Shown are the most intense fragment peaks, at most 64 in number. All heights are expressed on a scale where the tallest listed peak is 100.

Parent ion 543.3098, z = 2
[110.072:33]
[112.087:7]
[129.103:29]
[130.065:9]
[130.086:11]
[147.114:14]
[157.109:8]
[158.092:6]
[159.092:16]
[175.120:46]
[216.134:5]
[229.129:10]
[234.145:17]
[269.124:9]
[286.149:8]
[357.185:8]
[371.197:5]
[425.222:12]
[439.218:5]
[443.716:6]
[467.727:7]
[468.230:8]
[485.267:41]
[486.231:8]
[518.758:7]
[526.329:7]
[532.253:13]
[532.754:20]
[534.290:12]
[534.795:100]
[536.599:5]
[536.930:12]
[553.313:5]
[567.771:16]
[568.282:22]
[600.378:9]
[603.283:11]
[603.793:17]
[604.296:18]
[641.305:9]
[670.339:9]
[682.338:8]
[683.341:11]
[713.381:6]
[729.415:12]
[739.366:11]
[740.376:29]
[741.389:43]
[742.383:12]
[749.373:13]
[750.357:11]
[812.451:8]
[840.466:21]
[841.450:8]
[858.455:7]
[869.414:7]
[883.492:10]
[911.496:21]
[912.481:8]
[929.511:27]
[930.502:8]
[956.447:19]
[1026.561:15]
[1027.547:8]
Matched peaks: 175.120 -> y1; 600.378 -> y6; 729.415 -> y7; 858.455 -> y8; 929.511 -> y9; 357.185 -> b3; 486.231 -> b4; 670.339 -> b6; 741.389 -> b7; 371.197 -> b7++; 840.466 -> b8; 911.496 -> b9; 157.109 -> y1-H2O; 158.092 -> y1-NH3; 229.129 -> y2-NH3; 841.450 -> y8-NH3; 912.481 -> y9-NH3; 883.492 -> a9; 534.795 -> precursor-NH3++; 112.087 -> immonium R-NH3
Rank 1: RAEEALAVAR (confident)
Elemental formula: C45H80N16O15
Monoisotopic mass: 1084.5989 Da
Precursor error: +5.7 ppm
Matched intensity: 39%
Cleavages seen: 8 of 9
Protein: Methyl-accepting chemotaxis protein (DVU_3082, Q726M4)
Position in protein: 279-288
Residues whose order the peaks leave open: A5-L6

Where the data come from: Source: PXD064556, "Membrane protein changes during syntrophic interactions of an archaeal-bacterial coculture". The study's record names Nitratidesulfovibrio vulgaris str. Hildenborough and Methanococcus maripaludis S2. Sample details: material: whole cells; medium: CCMA medium, anaerobic, 37 °C; time: stationary phase. Peptides were generated by digestion with trypsin. Spectra from Orbitrap Exploris 480, fragmentation method HCD.